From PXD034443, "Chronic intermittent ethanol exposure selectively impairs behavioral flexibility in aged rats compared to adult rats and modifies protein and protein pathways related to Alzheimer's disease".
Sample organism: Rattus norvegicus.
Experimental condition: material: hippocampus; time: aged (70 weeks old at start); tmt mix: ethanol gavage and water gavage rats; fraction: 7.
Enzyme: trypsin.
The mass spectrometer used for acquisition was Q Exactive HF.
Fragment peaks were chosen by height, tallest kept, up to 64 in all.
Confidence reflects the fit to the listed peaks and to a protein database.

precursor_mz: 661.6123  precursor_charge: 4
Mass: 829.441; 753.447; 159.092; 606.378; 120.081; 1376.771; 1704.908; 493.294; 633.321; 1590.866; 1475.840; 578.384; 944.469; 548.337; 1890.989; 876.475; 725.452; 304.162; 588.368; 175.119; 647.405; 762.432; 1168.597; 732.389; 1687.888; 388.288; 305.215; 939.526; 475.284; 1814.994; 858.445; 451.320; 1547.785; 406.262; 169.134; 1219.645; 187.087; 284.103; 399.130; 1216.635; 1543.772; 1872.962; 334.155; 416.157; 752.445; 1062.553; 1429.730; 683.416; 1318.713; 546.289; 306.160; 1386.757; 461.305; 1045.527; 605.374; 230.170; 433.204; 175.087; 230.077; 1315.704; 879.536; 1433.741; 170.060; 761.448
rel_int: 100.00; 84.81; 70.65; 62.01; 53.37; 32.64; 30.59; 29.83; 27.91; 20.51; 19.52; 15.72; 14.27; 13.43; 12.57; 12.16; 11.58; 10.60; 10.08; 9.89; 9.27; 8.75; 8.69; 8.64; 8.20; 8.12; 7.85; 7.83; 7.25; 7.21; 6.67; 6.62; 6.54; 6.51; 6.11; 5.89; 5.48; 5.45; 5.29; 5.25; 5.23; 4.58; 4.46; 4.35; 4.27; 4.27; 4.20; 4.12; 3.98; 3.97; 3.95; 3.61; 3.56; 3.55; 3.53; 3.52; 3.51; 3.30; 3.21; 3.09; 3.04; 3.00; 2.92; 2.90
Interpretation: [TMTpro]-TSIFWNDVK[TMTpro]DPVSIEER (confidence 99%)
Calculated mass: 2642.4201 Da
Bond coverage: 16 of 16
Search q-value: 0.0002
Protein: Eukaryotic translation initiation factor 3 subunit B (Eif3b, Q4G061)
Protein positions: 299-315
Neutral mass: 2642.420 Da
Stretches of unproven order: none
Marked peaks: 120.081 (F immonium); 159.092 (W immonium); 175.119 (y1); 230.077 (int(ND)); 304.162 (y2); 305.215 (whole tag); 306.160 (int(FW-CO)); 334.155 (int(FW)); 406.262 (b1); 416.157 (int(WND)); 433.204 (y3); 475.284 (b2-H2O); 493.294 (b2); 546.289 (y4); 548.337 (int(K[TMTpro]D)); 578.384 (a3); 588.368 (b3-H2O); 606.378 (b3); 633.321 (y5); 647.405 (int(DVK[TMTpro])); 725.452 (a4); 732.389 (y6); 753.447 (b4); 761.448 (int(NDVK[TMTpro])); 762.432 (int(DVK[TMTpro]D)); 829.441 (y7); 939.526 (b5); 944.469 (y8); 1168.597 (b7); 1376.771 (y9); 1475.840 (y10); 1590.866 (y11); 1687.888 (y12-NH3); 1704.908 (y12); 1814.994 (b10); 1890.989 (y13)